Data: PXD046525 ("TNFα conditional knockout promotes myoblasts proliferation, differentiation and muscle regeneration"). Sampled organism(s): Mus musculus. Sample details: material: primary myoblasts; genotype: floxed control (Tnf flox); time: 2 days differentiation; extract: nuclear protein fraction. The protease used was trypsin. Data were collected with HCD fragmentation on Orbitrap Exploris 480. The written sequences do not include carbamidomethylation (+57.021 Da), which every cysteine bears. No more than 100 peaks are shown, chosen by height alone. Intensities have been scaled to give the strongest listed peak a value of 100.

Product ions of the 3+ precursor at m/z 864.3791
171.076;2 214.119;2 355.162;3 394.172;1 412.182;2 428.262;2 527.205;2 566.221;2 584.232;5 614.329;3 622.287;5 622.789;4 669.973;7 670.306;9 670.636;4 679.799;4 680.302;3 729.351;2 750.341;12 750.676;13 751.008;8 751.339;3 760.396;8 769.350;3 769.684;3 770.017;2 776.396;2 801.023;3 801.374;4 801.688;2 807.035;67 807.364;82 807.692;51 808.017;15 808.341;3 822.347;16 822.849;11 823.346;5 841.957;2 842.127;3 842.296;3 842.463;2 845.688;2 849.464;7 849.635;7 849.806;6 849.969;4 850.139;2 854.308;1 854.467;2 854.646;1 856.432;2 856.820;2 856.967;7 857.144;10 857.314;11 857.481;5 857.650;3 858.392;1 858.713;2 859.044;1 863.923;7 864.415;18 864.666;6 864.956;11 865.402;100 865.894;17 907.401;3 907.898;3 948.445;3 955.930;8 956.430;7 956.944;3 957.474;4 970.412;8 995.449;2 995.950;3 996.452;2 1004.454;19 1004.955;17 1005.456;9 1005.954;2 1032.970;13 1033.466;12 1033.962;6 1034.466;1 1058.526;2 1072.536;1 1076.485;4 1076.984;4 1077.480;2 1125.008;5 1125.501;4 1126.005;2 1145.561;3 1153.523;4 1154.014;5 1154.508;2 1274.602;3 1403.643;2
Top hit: GDP[Oxidation]GPSGPPGIP[Oxidation]GDDGERGDDGEVGPR (confidence 90%)
Modifications: oxidation on P3 and oxidation on P12
Molecular formula: C104H159N33O45
Calculated mass: 2590.1168 Da
Mass error: -0.5 ppm
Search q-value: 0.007
Taxon: Mus musculus
Neutral mass: 2590.115 Da
Order not fixed by the main ion series: G1-D2, G10-I11, P12-D14, G16-D20, G22-E23, V24-R27
Labelled peaks:
428.262,y4
614.329,y6 +GE
729.351,y7 +D
622.287,y12^2+
679.799,y13^2+ +D
822.347,y16^2+ +P[Oxidation]GD
907.401,y18^2+ +GI
955.930,y19^2+ +P
1004.454,y20^2+ +P
1032.970,y21^2+ +G
1076.485,y22^2+ +S
1125.008,y23^2+ +P
1153.523,y24^2+ +G
769.350,y24^3+
807.035,y25^3+ +P[Oxidation]
527.205,b6
584.232,b7 +G
948.445,b11
995.449,y20-H2O^2+
995.950,y20-NH3^2+
566.221,b7-H2O
858.713,p-NH3^3+
355.162,int P[Oxidation]GPS
412.182,int P[Oxidation]GPSG
622.789,y12^2+ M+1
680.302,y13^2+ M+1
769.684,y24^3+ M+1
770.017,y24^3+ M+2
807.364,y25^3+ M+1
807.692,y25^3+ M+2
822.849,y16^2+ M+1
823.346,y16^2+ M+2
859.044,p-NH3^3+ M+1
907.898,y18^2+ M+1
956.430,y19^2+ M+1
996.452,y20-NH3^2+ M+1
1004.955,y20^2+ M+1
1005.456,y20^2+ M+2
1005.954,y20^2+ M+3
1033.466,y21^2+ M+1
1033.962,y21^2+ M+2
1034.466,y21^2+ M+3
1076.984,y22^2+ M+1
1077.480,y22^2+ M+2
1125.501,y23^2+ M+1
1126.005,y23^2+ M+2